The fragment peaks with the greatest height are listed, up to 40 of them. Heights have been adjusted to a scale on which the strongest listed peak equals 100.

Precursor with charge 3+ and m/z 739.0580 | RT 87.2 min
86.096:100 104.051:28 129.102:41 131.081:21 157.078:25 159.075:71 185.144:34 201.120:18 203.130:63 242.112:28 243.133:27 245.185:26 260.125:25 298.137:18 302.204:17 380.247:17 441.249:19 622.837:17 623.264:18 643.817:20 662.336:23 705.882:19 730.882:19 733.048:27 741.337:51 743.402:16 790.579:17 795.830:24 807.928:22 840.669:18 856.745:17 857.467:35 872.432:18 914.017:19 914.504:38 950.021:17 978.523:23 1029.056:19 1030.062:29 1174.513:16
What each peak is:
imm L/I 86.096
y1-H2O 129.102
a2 131.081
b2 159.075
b3-H2O 242.112
b3 260.125
y11²⁺ 622.837
precursor-H2O³⁺ 733.048
y13²⁺ 743.402
y14²⁺ 807.928
y15²⁺ 857.467
y16²⁺ 914.017
y17²⁺ 978.523
y18²⁺ 1029.056
Suggested sequence: SATEIVEQLSTAIEEELKPK
Confidence: probable, 90%
Alternatives: none close
Mods: none
Theoretical neutral mass: 2214.1631 Da
Cleavages seen: 7 of 19
Source protein: Dihydroxyacetone kinase (dhaK, G4T0K7)
Residues: 227-246
Taxon: Methylotuvimicrobium alcaliphilum
Neutral mass: 2214.152 Da
Residues whose order the peaks leave open: S1-A2, Q8-L9, S10-K20

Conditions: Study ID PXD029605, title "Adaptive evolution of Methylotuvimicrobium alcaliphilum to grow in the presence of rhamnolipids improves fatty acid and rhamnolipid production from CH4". Sample: Methylotuvimicrobium alcaliphilum 20Z. The proteins underwent trypsin digestion. The instrument in this experiment was 6550 iFunnel Q-TOF LC/MS.